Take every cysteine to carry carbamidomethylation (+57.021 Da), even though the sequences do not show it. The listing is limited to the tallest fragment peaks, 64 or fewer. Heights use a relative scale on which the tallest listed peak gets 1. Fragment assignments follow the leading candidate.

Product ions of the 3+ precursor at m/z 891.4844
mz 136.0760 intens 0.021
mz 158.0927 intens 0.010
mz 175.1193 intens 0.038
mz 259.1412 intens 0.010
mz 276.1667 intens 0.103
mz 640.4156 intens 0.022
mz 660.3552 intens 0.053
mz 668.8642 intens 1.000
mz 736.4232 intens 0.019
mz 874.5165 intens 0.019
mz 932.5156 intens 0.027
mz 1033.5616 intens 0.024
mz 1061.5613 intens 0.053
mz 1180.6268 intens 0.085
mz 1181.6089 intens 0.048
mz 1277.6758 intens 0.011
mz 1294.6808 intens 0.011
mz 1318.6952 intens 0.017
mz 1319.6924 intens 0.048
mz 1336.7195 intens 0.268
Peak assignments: -
Peptide matches: none found
Precursor neutral mass: 2671.431 Da

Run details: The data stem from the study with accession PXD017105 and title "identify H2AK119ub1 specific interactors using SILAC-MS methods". The sample under study is from Homo sapiens. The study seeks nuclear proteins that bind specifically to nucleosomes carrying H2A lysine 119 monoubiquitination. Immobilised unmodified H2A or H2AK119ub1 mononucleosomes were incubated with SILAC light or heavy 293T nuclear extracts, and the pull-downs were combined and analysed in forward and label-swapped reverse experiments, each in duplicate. Sample details: strain: HEK293T; material: nuclear extract pull-down; extract: mononucleosome pull-down, in-gel digest; bait: H2AK119ub1 mononucleosome and unmodified H2A mononucleosome mixed. The proteins had been digested by trypsin. MS2 spectra: HCD, acquired on Q Exactive.